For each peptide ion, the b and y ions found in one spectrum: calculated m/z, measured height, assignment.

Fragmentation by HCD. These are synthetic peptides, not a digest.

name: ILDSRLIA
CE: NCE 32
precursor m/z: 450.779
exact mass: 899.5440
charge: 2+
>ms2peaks
203.1390: 1 <y2>
227.1754: 10 <b2>
293.1714: 2 <b5^2>
349.7134: 2 <b6^2>
472.3242: 2 <y4>
559.3562: 41 <y5>
585.3355: 11 <b5>
674.3832: 100 <y6>
698.4196: 12 <b6>
787.4672: 50 <y7>
811.5036: 1 <b7>
$$$$

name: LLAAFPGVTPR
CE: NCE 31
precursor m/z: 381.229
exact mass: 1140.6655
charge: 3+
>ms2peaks
136.5895: 3 <y2^2>
175.1190: 50 <y1>
227.1754: 100 <b2>
272.1717: 29 <y2>
298.2125: 33 <b3>
313.6847: 32 <y6^2>
369.2496: 6 <b4>
373.2194: 14 <y3>
472.2878: 8 <y4>
516.3181: 8 <b5>
529.3093: 48 <y5>
626.3621: 53 <y6>
844.4676: 6 <y8>
$$$$

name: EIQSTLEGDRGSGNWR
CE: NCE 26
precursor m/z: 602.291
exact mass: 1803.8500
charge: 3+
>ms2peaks
243.1339: 7 <b2>
371.1925: 3 <b3>
416.7123: 4 <y7^2>
474.2257: 1 <y8^2>
502.7365: 24 <y9^2>
559.2722: 2 <b5>
567.2578: 29 <y10^2>
623.7998: 33 <y11^2>
665.8153: 1 <b13^2>
674.3237: 33 <y12^2>
717.8397: 100 <y13^2>
781.8690: 66 <y14^2>
$$$$